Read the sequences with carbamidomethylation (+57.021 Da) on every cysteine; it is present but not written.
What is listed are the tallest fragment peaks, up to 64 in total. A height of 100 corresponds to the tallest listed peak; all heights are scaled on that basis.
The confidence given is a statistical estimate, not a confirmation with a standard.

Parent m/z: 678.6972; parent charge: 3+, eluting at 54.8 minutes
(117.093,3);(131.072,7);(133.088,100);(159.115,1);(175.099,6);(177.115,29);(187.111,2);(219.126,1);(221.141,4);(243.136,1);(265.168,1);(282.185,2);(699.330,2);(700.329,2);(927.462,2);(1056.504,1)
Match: none found
Measured neutral mass: 2033.070 Da

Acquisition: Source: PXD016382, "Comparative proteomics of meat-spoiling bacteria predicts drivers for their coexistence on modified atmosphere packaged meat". Recorded for this sample: material: bacterial cells; medium: meat simulation medium; time: exponential growth phase. Digestion was done with trypsin. Spectra from Q Exactive HF-X, fragmentation method HCD.